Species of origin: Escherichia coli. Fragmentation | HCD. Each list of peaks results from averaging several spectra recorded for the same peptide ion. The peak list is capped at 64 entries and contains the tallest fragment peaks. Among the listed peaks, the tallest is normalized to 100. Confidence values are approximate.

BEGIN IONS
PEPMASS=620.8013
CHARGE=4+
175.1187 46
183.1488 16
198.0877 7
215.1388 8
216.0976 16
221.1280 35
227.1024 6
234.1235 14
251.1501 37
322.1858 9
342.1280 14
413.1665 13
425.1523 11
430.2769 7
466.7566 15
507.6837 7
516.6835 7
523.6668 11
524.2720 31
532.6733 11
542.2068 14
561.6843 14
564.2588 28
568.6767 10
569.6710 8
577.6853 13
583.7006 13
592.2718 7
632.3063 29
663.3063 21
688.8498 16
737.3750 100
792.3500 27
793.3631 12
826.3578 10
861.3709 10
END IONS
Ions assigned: y1 +R at 175.1187, y4 +AAL at 430.2769, y8^2 at 466.7566, y9^2 +D at 524.2720, y11^2 +TD at 632.3063, y12^2 +L at 688.8498, y13^2 +P at 737.3750, b2 +LH at 251.1501, b5 +PED at 592.2718, b6 +A at 663.3063, b7 +E at 792.3500, b8-H2O at 861.3709, internal SQ-H2O at 198.0877, internal LT at 215.1388, internal SQ at 216.0976, internal PE at 227.1024, internal PED at 342.1280, internal PEDA at 413.1665, internal PEDAE at 542.2068, b7 iso1 at 793.3631
Putative peptide: LHPEDAESQPLTDDRC[Carbamidomethyl]SVAALR 0.99
Formula: C102H166N32O38S
Calculated mass: 2479.1762 Da
Intensity explained: 67%
Organism: Escherichia coli
Residues whose order the peaks leave open: L1-H2, P3-D5, S8-Q9, T12-D13, R15-V18, A19-L21